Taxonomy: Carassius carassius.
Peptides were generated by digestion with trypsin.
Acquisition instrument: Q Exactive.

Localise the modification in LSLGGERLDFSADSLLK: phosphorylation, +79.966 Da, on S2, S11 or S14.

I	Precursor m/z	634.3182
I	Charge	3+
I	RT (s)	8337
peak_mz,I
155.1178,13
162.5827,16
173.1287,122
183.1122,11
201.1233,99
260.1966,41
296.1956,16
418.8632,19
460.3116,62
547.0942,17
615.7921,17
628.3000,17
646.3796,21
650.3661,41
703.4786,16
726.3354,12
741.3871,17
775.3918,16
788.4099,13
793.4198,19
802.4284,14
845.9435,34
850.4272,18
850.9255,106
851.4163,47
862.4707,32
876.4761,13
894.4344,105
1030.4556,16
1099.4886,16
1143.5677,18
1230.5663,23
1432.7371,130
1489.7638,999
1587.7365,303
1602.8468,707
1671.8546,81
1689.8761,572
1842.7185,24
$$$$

site: S11 | peptide: LSLGGERLDFS(ph)ADSLLK. The evidence from y4 at 460.3116, b11 2+ at 628.3000 and y6 at 646.3796 fits S11 and not S14. A modification at S11 accounts for b2 at 201.1233, y15 2+ at 850.9255 and y14 at 1587.7365, whereas one at S2 does not.

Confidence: 0.98
Peaks accounted for:
| m/z | ion |
|---|---|
| 1489.7638 | y14-H3PO4 |
| 1602.8468 | y15-H3PO4 |
| 1689.8761 | y16-H3PO4 |
| 1587.7365 | y14 |
| 1432.7371 | y13-H3PO4 |
| 173.1287 | a2 |
| 850.9255 | y15 2+ |
| 894.4344 | y16 2+ |
| 201.1233 | b2 |
| 460.3116 | y4 |
| 260.1966 | y2 |
| 862.4707 | y8-H3PO4 |
| 646.3796 | y6 |
| 628.3000 | b11 2+ |
| 296.1956 | b3-H2O |
| 183.1122 | b2-H2O |